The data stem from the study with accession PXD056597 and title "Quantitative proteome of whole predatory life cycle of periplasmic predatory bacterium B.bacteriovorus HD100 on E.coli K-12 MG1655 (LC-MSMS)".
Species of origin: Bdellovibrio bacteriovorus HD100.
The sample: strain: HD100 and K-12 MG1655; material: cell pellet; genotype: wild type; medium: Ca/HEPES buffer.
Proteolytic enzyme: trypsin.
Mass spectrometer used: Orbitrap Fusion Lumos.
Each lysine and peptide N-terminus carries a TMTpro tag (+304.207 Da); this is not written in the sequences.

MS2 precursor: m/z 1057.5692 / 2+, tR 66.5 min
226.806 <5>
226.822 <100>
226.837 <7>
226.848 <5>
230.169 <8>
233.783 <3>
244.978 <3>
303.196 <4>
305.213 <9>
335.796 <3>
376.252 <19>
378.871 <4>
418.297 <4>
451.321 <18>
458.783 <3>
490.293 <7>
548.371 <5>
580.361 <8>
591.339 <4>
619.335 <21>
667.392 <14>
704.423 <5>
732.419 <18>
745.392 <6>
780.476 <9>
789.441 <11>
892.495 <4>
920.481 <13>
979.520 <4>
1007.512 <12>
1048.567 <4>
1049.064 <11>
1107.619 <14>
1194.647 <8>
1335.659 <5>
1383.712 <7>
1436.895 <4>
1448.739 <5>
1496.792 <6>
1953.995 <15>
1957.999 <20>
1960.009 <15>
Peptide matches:
  ANELGMSPTELSEK, 0.99
Modified residues: only the fixed ones
Share of listed intensity explained: 45%
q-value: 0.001
Protein: Cysteine--tRNA ligase (cysS, Q6MKR7)
Location: 78-91
Taxon: Bdellovibrio bacteriovorus
Precursor neutral mass: 2113.124 Da
Labelled peaks:
ion	m/z
intact tag	305.213
b1	376.252
y1	451.321
b2	490.293
y2	580.361
a3	591.339
b3	619.335
y3	667.392
a4	704.423
b4	732.419
y4	780.476
b5	789.441
y5-NH3	892.495
b6	920.481
a7	979.520
b7	1007.512
prec-H2O²⁺	1048.567
y7	1107.619
y8	1194.647